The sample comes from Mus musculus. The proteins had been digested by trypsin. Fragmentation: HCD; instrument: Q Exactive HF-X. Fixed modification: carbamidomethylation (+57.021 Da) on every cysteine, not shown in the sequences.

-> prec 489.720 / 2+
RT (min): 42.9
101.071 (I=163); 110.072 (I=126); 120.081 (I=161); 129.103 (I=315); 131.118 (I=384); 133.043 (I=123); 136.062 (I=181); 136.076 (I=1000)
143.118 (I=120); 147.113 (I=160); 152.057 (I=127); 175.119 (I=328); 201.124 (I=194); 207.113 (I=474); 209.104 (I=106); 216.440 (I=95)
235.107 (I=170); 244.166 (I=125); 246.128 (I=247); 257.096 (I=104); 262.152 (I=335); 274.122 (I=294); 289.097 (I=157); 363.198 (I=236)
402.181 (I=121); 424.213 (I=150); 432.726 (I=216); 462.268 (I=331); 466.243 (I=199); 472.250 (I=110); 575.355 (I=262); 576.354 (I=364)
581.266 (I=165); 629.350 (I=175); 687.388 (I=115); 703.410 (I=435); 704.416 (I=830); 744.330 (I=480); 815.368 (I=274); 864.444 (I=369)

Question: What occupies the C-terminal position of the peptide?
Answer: It is arginine (R).

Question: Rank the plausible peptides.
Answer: YAYDQYR
P(correct): 0.99

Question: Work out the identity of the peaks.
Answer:
imm(Q): 101.07
imm(Y): 136.08
y1: 175.12
a2: 207.11
b2: 235.11
y3: 466.24
y4: 581.27
y5: 744.33
y6: 815.37
Apparently also in the isolation window: ICQIVSTR [z=2] - b2 274.12, y3 363.20, b3 402.18, y4 462.27, y5 575.36, y6 703.41